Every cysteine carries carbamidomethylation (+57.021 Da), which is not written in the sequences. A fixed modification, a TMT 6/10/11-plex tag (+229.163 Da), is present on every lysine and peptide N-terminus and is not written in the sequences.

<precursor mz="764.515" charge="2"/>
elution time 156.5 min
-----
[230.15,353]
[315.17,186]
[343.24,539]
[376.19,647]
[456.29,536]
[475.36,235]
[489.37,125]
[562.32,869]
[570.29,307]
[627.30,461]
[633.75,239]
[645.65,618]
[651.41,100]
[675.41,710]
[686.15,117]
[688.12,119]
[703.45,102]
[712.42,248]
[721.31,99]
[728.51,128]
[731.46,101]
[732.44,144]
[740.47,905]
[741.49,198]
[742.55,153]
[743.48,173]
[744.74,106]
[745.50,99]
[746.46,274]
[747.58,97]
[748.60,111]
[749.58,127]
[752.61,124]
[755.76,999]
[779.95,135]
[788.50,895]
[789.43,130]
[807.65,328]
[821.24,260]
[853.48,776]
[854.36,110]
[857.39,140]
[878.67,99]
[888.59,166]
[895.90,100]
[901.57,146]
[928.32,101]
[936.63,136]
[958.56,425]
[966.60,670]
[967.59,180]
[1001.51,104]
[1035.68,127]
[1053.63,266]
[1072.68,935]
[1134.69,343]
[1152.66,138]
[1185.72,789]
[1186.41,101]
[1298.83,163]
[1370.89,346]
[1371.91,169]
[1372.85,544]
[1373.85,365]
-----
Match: IINGIIISVK, probability 99%
PTMs: only the fixed ones | Monoisotopic mass: 1527.0165 Da | Intensity explained: 65% | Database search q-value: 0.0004 | Species: Homo sapiens | Measured neutral mass: 1527.015 Da | Order taken from the database: none
Fragment assignments: 376.19 is y1, 475.36 is y2, 562.32 is y3, 675.41 is y4, 788.50 is y5, 901.57 is y6, 958.56 is y7, 1072.68 is y8, 1185.72 is y9, 343.24 is b1, 456.29 is b2, 570.29 is b3, 627.30 is b4, 740.47 is b5, 853.48 is b6, 966.60 is b7, 1053.63 is b8, 1152.66 is b9, 1035.68 is b8-H2O, 1134.69 is b9-H2O, 315.17 is a1, 712.42 is a5, 755.76 is precursor-H2O^2+, 741.49 is b5 M+1, 789.43 is y5 M+1, 854.36 is b6 M+1, 967.59 is b7 M+1

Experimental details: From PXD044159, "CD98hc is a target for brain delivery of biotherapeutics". Sample origin: Homo sapiens. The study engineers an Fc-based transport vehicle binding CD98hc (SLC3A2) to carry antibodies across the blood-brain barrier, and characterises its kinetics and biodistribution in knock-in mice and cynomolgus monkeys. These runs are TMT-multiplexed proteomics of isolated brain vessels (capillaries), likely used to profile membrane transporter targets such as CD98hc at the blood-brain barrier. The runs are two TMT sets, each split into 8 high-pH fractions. Proteins were cut into peptides with trypsin. Measured on Orbitrap Fusion (CID). MS2 resolution: low (0.5 m/z tolerance).